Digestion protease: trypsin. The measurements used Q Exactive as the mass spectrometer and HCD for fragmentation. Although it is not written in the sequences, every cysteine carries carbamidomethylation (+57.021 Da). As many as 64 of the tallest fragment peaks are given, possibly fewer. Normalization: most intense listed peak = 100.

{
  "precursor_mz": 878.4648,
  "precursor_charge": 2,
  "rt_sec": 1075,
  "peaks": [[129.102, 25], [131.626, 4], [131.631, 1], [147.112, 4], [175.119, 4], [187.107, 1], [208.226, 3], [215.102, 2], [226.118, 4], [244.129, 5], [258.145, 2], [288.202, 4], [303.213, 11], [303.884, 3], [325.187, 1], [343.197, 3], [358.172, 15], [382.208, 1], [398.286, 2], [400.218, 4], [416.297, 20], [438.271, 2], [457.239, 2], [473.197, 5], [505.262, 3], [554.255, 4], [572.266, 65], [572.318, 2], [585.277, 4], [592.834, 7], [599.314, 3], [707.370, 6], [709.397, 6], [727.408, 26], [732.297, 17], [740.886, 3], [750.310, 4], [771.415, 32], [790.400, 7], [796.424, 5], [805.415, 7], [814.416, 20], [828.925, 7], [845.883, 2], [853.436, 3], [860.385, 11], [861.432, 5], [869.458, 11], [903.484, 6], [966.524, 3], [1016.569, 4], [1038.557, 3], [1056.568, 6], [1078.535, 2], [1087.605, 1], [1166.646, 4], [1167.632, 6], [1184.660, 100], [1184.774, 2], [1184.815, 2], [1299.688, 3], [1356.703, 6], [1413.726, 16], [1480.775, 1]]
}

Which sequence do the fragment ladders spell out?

In neutral form, the 2+ precursor at m/z 878.4648 has a mass of 1754.915 Da.

Beginning at water plus a proton (19.018), read the y ions from the C-terminus:
y1 147.112: +128.094 = K
y? 505.262: +358.150 = unidentified residues
y? 790.400: +285.138 = a gap that could be E + R, or V + W
y? 903.484: +113.084 = L/I
y? 1016.569: +113.085 = L/I
y? 1087.605: +71.036 = A
y? 1184.660: +97.055 = P
y? 1299.688: +115.028 = D
y? 1356.703: +57.015 = G
y? 1413.726: +57.023 = G
Delta mass, final y ion to intact peptide (MH+): 342.20 = a gap that could be R + W

The b ions, taken from the N-terminus, build up from a proton (1.007):
b2 215.102: +214.095 = a gap that could be D + V
b3 343.197: +128.095 = K
b4 400.218: +57.021 = G
b5 457.239: +57.021 = G
b6 572.266: +115.027 = D
b? 853.436: +281.170 = unidentified residues
b? 966.524: +113.088 = L/I
b? 1480.775: +514.251 = unidentified residues
Delta mass, final b ion to full peptide (MH+ minus water): 257.14 = a gap that could be E + K, or R + T

Across the two ladders, b 1480.775 to the complement of y 505.262: 229.11 = a gap that could be Q + T
Across the two ladders, b 1480.775 to the complement of y 147.112: 129.04 = E

Result: (214.095 Da)KGGDPALL(285.138 Da)(229.11 Da)EK, incomplete where a mass is shown. Any L could be I.

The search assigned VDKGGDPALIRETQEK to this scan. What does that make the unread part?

VD weighs 214.095, for the gap of 214.095.
RE weighs 285.144, for the gap of 285.138.
TQ weighs 229.106, for the gap of 229.11.
Calculated mass 1754.916 Da; observed 1754.915 Da.

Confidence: 99%
Fragment matches: y1-H2O+ = 129.102, y1+ = 147.112, a2+ = 187.107, b2+ = 215.102, internal DK = 244.129, y2-H2O+ = 258.145, b3-H2O+ = 325.187, b3+ = 343.197, internal DKGG = 358.172, b4-H2O+ = 382.208, b4+ = 400.218, b5+ = 457.239, y4+ = 505.262, b6-H2O+ = 554.255, b6+ = 572.266, y10++ = 592.834, y13++ = 707.370, b14++ = 740.886, y14++ = 771.415, y6+ = 790.400, b15++ = 805.415, y15++ = 828.925, b9+ = 853.436, prec-H2O++ = 869.458, y7+ = 903.484, b10+ = 966.524, y8+ = 1016.569, y9+ = 1087.605, y10-H2O+ = 1166.646, y10-NH3+ = 1167.632, y10+ = 1184.660, y11+ = 1299.688, y12+ = 1356.703, y13+ = 1413.726, b14+ = 1480.775